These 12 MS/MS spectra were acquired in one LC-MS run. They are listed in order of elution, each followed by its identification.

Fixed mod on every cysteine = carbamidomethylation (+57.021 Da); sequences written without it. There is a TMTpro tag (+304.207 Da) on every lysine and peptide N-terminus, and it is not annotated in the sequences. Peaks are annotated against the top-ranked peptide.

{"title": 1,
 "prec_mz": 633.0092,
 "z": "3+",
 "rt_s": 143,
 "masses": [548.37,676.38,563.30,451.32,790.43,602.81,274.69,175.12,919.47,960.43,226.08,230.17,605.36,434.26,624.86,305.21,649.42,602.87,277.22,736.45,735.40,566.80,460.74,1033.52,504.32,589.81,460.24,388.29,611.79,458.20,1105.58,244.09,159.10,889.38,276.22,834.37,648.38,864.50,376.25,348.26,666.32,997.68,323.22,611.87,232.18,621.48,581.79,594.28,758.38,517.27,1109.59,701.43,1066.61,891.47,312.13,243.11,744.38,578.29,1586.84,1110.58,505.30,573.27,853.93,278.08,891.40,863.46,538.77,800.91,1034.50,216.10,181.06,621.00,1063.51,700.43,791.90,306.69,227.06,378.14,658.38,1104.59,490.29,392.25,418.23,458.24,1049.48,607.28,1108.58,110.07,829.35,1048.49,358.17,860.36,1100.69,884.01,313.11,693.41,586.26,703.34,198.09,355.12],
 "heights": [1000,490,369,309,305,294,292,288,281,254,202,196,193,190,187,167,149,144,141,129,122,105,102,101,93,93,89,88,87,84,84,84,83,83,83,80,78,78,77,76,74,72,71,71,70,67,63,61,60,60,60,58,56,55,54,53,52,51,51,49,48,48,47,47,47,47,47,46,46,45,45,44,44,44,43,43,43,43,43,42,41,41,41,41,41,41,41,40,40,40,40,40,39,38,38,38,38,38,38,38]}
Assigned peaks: 451.32 [y1+]; 548.37 [y2+]; 274.69 [y2++]; 649.42 [y3+]; 736.45 [y4+]; 864.50 [y5+]; 434.26 [b1+]; 563.30 [b2+]; 676.38 [b3+]; 790.43 [b4+]; 919.47 [b5+]; 1033.52 [b6+]; 602.81 [y8-NH3++]; 658.38 [b3-H2O+]; 648.38 [a3+]; 891.47 [a5+]; 198.09 [int. QS-H2O]; 216.10 [int. QS]; 226.08 [int. NE-H2O]; 243.11 [int. NQ]; 244.09 [int. NE]; 305.21 [tag ion]
Putative peptide: EELNENQSTPK (99%)
Molecular formula: C68[13C]14H135N17[15N]4O29

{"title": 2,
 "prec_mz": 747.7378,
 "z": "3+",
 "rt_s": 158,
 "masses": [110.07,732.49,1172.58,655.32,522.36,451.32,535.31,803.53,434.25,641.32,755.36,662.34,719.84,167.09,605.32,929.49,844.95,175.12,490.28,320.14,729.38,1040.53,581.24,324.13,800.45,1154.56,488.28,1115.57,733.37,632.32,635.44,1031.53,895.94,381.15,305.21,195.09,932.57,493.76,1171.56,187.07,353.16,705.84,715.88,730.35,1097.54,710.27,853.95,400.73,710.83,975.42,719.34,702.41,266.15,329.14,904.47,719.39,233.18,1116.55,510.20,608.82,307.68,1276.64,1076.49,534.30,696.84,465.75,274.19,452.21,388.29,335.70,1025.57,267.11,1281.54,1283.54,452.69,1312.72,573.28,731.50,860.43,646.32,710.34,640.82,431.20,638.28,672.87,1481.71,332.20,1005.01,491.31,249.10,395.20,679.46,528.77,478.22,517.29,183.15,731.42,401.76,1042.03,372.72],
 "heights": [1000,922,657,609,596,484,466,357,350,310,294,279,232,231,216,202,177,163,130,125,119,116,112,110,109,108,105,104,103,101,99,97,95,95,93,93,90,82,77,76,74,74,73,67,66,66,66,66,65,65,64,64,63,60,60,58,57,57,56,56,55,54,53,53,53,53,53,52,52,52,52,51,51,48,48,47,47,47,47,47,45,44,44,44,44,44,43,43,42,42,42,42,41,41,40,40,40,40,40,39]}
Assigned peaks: 451.32 [y1+]; 522.36 [y2+]; 635.44 [y3+]; 732.49 [y4+]; 803.53 [y5+]; 932.57 [y6+]; 1312.72 [y10+]; 853.95 [y14++]; 904.47 [y15++]; 434.25 [b1+]; 535.31 [b2+]; 800.45 [b5+]; 929.49 [b6+]; 1172.58 [b9+]; 655.32 [b10++]; 719.84 [b11++]; 755.36 [b12++]; 860.43 [b14++]; 895.94 [b15++]; 844.95 [y14-H2O++]; 517.29 [b2-H2O+]; 1097.54 [b8-H2O+]; 1154.56 [b9-H2O+]; 646.32 [b10-H2O++]; 710.83 [b11-H2O++]; 167.09 [int. GH-CO]; 187.07 [int. EG]; 195.09 [int. GH]; 249.10 [int. HE-H2O]; 266.15 [int. PPA]; 267.11 [int. HE]; 324.13 [int. EGH]; 381.15 [int. GEGH]; 452.21 [int. PPAEG]; 110.07 [immonium H]; 305.21 [tag ion]
Putative peptide: ETPPAEGEGHEAPIAK (99%)
Molecular formula: C86[13C]14H159N21[15N]4O32

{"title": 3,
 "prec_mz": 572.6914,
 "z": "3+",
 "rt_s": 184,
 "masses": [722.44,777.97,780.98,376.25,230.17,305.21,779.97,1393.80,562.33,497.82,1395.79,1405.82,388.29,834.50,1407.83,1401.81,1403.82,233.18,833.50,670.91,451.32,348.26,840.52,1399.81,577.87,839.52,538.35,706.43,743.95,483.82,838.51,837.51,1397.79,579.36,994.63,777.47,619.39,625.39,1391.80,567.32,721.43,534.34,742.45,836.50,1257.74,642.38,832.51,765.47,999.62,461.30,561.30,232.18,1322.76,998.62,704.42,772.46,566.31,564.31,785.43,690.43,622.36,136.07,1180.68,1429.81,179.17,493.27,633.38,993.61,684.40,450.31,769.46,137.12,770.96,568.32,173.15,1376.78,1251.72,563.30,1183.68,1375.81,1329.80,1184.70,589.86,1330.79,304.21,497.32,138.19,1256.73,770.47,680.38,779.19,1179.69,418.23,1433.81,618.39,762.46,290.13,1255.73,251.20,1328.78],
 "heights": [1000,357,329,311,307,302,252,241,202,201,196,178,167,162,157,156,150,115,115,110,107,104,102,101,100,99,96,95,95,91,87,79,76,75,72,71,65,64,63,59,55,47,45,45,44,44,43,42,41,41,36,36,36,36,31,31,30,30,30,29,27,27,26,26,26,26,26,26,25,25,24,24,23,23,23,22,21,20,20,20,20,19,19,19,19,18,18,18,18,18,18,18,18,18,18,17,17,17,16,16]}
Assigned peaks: 451.32 [y1+]; 538.35 [y2+]; 625.39 [y3+]; 722.44 [y4+]; 577.87 [y5++]; 670.91 [y6++]; 376.25 [b1+]; 562.33 [b2+]; 994.63 [b3+]; 497.82 [b3++]; 589.86 [b5++]; 633.38 [b6++]; 704.42 [y4-H2O+]; 348.26 [a1+]; 534.34 [a2+]; 305.21 [tag ion]
Putative peptide: AWKPSSK (99%)
Molecular formula: C61[13C]21H133N13[15N]6O19

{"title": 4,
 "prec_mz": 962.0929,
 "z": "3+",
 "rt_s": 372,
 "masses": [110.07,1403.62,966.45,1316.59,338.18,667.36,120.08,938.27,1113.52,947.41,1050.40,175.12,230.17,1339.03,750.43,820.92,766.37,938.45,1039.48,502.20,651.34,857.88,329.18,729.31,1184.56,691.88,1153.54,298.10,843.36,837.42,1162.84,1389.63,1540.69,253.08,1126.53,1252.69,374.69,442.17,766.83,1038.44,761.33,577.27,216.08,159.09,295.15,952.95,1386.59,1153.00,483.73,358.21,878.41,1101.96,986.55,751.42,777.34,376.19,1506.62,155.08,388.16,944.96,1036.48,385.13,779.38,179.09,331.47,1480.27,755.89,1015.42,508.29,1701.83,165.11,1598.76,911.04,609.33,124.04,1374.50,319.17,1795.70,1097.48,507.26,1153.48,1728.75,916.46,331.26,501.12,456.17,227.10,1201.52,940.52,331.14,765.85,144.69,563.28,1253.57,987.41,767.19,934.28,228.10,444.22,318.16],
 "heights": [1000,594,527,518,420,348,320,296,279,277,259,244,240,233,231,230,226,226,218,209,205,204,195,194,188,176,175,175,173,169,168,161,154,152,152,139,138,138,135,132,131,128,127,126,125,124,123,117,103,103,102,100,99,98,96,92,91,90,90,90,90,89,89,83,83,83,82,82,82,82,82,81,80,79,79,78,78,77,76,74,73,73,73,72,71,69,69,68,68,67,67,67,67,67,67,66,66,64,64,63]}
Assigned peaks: 175.12 [y1+]; 338.18 [y2+]; 651.34 [y5+]; 750.43 [y6+]; 1039.48 [y8+]; 1153.54 [y9+]; 577.27 [y9++]; 1316.59 [y10+]; 1403.62 [y11+]; 1540.69 [y12+]; 766.37 [b4+]; 837.42 [b5+]; 966.45 [b6+]; 1113.52 [b7+]; 1184.56 [b8+]; 1153.00 [b17++]; 563.28 [y4-NH3+]; 1386.59 [y11-NH3+]; 1015.42 [y16-H2O++]; 508.29 [a2+]; 609.33 [a3+]; 298.10 [int. CH]; 331.14 [int. CVA]; 385.13 [int. CHS]; 110.07 [immonium H]; 120.08 [immonium F]
Putative peptide: ACTEAEFACHSYNECVALEYR (99%)
Molecular formula: C116[13C]7H183N31[15N]2O41S3

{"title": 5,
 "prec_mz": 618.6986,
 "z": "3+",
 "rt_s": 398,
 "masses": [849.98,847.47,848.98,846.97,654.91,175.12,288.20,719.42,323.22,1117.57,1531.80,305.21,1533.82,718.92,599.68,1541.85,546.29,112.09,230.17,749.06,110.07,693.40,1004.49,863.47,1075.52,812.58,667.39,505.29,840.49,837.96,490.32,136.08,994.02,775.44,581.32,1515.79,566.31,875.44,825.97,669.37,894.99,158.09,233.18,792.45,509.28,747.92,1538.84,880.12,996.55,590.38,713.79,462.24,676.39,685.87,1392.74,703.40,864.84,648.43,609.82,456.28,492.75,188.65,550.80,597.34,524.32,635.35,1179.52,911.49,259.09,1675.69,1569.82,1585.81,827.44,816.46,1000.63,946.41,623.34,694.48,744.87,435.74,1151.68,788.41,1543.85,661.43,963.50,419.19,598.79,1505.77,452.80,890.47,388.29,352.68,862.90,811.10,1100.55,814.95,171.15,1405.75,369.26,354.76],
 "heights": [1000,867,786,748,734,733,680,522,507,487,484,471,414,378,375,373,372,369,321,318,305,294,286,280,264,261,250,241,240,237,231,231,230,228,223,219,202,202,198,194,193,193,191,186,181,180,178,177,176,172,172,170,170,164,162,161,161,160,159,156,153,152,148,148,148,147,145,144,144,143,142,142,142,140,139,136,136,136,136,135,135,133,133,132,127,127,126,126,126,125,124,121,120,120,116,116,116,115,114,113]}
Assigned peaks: 175.12 [y1+]; 288.20 [y2+]; 546.29 [y4+]; 788.41 [y6+]; 875.44 [y7+]; 1004.49 [y8+]; 1117.57 [y9+]; 369.26 [b1++]; 490.32 [b3++]; 590.38 [b5++]; 654.91 [b6++]; 719.42 [b7++]; 840.49 [b9++]; 158.09 [y1-NH3+]; 1100.55 [y9-NH3+]; 775.44 [b8-NH3++]; 112.09 [immonium R-NH3]; 305.21 [tag ion]
Putative peptide: KIESLEEEIR (99%)
Molecular formula: C69[13C]14H142N16[15N]4O26

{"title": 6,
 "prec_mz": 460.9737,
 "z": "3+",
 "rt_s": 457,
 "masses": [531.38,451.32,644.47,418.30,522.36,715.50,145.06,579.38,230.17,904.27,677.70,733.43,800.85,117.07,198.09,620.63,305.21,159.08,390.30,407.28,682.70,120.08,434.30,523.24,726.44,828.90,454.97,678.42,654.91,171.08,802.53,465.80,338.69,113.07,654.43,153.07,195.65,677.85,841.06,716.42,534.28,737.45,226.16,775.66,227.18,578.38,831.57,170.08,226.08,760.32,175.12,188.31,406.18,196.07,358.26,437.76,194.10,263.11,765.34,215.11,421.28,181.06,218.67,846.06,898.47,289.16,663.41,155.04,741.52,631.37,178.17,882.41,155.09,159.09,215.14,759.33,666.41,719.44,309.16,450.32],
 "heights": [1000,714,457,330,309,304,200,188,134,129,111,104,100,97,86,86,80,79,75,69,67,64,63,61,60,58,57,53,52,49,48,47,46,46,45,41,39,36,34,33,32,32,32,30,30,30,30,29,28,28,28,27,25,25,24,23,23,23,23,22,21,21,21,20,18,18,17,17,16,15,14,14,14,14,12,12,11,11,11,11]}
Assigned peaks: 451.32 [y1+]; 226.16 [y1++]; 522.36 [y2+]; 579.38 [y3+]; 666.41 [y4+]; 737.45 [y5+]; 418.30 [b1+]; 531.38 [b2+]; 644.47 [b3+]; 715.50 [b4+]; 802.53 [b5+]; 434.30 [y1-NH3+]; 719.44 [y5-H2O+]; 390.30 [a1+]; 454.97 [p-H2O+++]; 117.07 [int. SG-CO]; 145.06 [int. SG]; 159.08 [int. AS]; 227.18 [int. LL]; 305.21 [tag ion]
Putative peptide: LLLASGAK (99%)
Molecular formula: C51[13C]14H115N11[15N]4O16

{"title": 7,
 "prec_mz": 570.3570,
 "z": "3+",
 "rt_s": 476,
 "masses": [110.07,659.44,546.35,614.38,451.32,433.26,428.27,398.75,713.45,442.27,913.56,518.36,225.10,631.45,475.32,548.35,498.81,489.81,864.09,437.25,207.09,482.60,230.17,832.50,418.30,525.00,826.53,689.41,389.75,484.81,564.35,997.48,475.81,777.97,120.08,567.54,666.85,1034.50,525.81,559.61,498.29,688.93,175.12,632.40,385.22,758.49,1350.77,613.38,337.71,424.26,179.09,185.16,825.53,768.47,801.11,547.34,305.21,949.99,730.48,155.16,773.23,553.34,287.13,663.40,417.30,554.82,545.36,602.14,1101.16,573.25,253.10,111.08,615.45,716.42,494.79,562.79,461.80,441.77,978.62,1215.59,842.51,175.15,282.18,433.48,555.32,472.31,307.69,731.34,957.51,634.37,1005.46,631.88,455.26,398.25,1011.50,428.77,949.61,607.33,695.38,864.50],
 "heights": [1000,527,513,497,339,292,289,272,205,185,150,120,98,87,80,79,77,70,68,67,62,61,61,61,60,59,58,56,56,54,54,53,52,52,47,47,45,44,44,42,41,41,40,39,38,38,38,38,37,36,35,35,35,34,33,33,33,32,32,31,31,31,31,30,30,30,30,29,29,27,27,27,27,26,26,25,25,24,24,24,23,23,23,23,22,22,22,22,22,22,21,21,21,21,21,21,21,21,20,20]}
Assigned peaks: 451.32 [y1+]; 614.38 [y2+]; 307.69 [y2++]; 713.45 [y3+]; 826.53 [y4+]; 913.56 [y5+]; 525.81 [y6++]; 418.30 [b1+]; 475.32 [b2+]; 546.35 [b3+]; 659.44 [b4+]; 398.75 [b5++]; 442.27 [b6++]; 498.81 [b7++]; 548.35 [b8++]; 389.75 [b5-H2O++]; 433.26 [b6-H2O++]; 978.62 [b7-H2O+]; 489.81 [b7-H2O++]; 518.36 [a3+]; 631.45 [a4+]; 564.35 [p-H2O+++]; 207.09 [int. HS-H2O]; 225.10 [int. HS]; 437.25 [int. HSLV]; 110.07 [immonium H]; 305.21 [tag ion]; 111.08 [immonium H isotope]
Putative peptide: LGAIHSLVYK (99%)
Molecular formula: C68[13C]14H135N15[15N]4O19

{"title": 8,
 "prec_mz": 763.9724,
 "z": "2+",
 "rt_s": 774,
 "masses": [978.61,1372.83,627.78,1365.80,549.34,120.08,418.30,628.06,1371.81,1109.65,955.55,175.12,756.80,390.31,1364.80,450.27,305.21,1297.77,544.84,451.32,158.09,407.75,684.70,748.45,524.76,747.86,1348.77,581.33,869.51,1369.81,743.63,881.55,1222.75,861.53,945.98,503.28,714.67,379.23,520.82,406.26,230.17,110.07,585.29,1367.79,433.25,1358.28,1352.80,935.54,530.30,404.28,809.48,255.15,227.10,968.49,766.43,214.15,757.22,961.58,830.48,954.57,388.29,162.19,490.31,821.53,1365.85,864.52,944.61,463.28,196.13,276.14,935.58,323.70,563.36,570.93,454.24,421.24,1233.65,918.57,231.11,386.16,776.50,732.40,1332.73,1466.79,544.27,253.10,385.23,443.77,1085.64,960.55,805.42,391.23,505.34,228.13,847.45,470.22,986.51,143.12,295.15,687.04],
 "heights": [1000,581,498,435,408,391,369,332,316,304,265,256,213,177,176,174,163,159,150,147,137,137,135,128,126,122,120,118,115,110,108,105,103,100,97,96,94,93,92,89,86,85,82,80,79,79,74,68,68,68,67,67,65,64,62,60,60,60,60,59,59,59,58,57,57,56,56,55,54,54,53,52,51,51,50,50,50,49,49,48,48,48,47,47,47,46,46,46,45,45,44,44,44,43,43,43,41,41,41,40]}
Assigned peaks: 175.12 [y1+]; 881.55 [y8+]; 978.61 [y9+]; 1109.65 [y10+]; 418.30 [b1+]; 549.34 [b2+]; 158.09 [y1-NH3+]; 961.58 [y9-NH3+]; 390.31 [a1+]; 379.23 [int. PPAL]; 450.27 [int. PPALA]; 563.36 [int. PPALAL]; 305.21 [tag ion]
Putative peptide: IMPPALALQLR (90%)
Molecular formula: C64[13C]7H124N16[15N]2O16S

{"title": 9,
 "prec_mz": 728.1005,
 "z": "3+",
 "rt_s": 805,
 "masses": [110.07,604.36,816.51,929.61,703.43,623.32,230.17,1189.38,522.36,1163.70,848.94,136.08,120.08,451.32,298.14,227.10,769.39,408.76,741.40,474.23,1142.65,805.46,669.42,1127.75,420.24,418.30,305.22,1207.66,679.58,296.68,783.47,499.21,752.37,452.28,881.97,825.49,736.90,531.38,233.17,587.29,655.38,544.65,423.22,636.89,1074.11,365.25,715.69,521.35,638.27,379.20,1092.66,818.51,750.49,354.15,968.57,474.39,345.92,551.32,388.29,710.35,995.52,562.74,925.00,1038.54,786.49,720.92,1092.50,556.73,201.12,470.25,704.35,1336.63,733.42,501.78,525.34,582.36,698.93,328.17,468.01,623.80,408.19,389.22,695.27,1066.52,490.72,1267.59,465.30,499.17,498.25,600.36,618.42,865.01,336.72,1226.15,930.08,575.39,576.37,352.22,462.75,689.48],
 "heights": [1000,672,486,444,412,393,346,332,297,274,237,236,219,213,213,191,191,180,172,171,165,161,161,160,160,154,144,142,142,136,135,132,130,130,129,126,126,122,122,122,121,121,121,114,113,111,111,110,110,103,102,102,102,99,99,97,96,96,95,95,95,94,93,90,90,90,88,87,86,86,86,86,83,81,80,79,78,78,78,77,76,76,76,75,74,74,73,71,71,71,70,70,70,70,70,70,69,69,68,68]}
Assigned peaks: 451.32 [y1+]; 522.36 [y2+]; 669.42 [y3+]; 783.47 [y4+]; 825.49 [y12++]; 420.24 [b1+]; 604.36 [b3+]; 703.43 [b4+]; 816.51 [b5+]; 929.61 [b6+]; 1092.66 [b7+]; 1163.70 [b8+]; 501.78 [y6-NH3++]; 576.37 [a3+]; 498.25 [int. HVNF]; 110.07 [immonium H]; 120.08 [immonium F]; 136.08 [immonium Y]
Putative peptide: DIAVLLYAHVNFAK (99%)
Molecular formula: C91[13C]14H166N20[15N]4O25

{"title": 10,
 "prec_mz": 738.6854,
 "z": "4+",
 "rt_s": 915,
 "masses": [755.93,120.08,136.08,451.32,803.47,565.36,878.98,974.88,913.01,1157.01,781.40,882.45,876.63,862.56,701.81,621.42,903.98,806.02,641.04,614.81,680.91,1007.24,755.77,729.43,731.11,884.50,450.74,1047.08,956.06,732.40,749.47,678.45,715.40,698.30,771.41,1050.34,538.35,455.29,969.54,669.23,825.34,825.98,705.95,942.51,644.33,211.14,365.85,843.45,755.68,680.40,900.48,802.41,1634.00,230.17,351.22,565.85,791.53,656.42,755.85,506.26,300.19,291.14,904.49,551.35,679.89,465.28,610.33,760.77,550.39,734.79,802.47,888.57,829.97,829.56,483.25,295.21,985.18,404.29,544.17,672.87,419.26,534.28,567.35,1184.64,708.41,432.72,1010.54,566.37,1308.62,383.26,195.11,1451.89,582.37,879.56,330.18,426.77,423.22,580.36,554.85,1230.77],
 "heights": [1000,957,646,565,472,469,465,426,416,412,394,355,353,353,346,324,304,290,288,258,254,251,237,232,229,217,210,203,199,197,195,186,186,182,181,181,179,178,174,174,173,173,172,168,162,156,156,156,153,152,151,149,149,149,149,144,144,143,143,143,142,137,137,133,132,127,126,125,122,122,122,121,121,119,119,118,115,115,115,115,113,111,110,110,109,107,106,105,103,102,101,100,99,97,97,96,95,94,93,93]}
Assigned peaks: 451.32 [y1+]; 550.39 [y2+]; 621.42 [y3+]; 656.42 [y9++]; 705.95 [y10++]; 749.47 [y11++]; 806.02 [y12++]; 862.56 [y13++]; 551.35 [b2+]; 781.40 [b4+]; 882.45 [b5+]; 120.08 [immonium F]
Putative peptide: FVDDTFQAILSVNRPIPIAVK (99%)
Molecular formula: C125[13C]14H225N29[15N]4O36

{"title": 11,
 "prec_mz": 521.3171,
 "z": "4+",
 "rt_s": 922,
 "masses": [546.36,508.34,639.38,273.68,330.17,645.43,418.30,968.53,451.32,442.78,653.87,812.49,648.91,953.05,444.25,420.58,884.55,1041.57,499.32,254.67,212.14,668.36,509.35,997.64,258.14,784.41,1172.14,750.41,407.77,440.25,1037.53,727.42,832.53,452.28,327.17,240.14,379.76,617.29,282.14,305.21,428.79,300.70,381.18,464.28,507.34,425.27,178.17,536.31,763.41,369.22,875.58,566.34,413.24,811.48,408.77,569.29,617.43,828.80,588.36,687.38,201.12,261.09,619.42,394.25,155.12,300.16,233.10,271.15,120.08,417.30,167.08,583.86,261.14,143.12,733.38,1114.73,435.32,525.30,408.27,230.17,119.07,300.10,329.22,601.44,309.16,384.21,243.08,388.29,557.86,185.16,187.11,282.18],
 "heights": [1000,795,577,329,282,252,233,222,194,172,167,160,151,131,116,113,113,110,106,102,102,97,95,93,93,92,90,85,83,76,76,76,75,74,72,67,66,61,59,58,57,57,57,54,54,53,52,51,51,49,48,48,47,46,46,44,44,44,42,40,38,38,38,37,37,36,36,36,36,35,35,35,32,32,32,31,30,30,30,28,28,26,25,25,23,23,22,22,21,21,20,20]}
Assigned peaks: 451.32 [y1+]; 508.34 [y2+]; 254.67 [y2++]; 639.38 [y3+]; 968.53 [y6+]; 418.30 [b1+]; 546.36 [b2+]; 645.43 [b3+]; 1114.73 [b8+]; 750.41 [y4-H2O+]; 525.30 [y7-H2O++]; 653.87 [y10-H2O++]; 884.55 [b6-H2O+]; 997.64 [b7-H2O+]; 617.43 [a3+]; 201.12 [int. SL]; 258.14 [int. LGS]; 330.17 [int. SLE]; 305.21 [tag ion]
Putative peptide: IQVLGSLVSLEMGK (99%)
Molecular formula: C81[13C]14H166N18[15N]4O26S

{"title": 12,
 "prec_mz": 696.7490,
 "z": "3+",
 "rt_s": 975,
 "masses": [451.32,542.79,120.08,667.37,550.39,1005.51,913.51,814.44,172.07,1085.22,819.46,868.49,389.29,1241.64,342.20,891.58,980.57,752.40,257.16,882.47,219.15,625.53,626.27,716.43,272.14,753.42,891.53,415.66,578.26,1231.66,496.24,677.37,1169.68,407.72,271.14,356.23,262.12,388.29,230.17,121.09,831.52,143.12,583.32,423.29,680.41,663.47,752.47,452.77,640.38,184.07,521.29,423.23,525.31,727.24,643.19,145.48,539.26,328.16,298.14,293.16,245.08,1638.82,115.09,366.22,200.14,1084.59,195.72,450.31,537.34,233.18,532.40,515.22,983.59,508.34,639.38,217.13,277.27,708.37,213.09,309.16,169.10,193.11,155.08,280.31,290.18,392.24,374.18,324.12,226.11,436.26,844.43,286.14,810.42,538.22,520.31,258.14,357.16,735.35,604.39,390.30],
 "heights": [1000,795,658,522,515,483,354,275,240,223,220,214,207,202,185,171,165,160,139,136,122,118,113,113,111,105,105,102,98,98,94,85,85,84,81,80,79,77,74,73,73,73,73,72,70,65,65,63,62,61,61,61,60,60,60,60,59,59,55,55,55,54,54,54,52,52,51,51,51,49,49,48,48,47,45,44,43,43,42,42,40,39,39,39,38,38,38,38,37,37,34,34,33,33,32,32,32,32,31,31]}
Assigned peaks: 451.32 [y1+]; 550.39 [y2+]; 663.47 [y3+]; 891.58 [y5+]; 520.31 [b2+]; 667.37 [b3+]; 814.44 [b4+]; 913.51 [b5+]; 1084.59 [b7+]; 639.38 [a3+]; 271.14 [int. VNG]; 342.20 [int. LLD]; 120.08 [immonium F]
Putative peptide: TNFFVNGLLDLVK (99%)
Molecular formula: C86[13C]14H160N18[15N]4O25

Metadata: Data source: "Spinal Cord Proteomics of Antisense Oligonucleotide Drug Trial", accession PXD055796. The sample under study is from Homo sapiens. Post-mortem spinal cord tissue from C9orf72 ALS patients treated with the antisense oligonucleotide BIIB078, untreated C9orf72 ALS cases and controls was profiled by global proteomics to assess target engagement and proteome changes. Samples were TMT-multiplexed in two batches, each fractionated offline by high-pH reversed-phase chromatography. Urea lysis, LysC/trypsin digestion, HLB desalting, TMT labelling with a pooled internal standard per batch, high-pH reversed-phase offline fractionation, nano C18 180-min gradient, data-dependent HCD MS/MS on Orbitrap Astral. Recorded for this sample: run type: fraction series; material: spinal cord tissue; extract: high-pH reversed-phase peptide fraction; fraction: 43. Digestion enzyme: trypsin. Instrument: Orbitrap Astral (fragmentation by HCD).